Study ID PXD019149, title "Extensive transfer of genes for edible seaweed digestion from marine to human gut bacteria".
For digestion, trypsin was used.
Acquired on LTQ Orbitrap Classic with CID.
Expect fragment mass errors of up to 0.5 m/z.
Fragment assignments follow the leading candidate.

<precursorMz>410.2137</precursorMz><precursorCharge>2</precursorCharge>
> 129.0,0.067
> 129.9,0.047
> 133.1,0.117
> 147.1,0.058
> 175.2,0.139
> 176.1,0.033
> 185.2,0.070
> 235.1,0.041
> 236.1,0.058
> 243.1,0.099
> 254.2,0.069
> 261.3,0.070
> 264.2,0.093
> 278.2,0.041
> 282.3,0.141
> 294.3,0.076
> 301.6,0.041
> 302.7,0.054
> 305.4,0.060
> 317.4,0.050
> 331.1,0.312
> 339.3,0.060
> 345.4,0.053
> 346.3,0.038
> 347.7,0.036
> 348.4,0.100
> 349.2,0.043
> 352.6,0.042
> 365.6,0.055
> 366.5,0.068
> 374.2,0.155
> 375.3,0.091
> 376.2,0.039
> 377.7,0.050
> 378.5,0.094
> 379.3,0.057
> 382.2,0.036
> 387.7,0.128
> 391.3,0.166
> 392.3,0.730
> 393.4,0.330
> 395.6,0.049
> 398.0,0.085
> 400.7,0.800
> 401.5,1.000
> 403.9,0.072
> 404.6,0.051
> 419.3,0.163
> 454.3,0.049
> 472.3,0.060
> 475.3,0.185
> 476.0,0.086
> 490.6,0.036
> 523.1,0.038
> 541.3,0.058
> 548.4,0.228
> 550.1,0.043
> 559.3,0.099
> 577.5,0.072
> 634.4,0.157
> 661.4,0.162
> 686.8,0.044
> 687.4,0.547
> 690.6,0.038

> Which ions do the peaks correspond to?
| m/z | ion |
|---|---|
| 133.1 | y1 |
| 254.2 | b3-H2O |
| 261.3 | y2 |
| 348.4 | y3 |
| 401.5 | parent-H2O++ |
| 419.3 | y4 |
| 454.3 | b5-H2O |
| 472.3 | b5 |
| 541.3 | b6-H2O |
| 548.4 | y5 |
| 559.3 | b6 |
| 661.4 | y6 |
| 687.4 | b7 |

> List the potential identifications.
ASLEASKN [confident, 99%]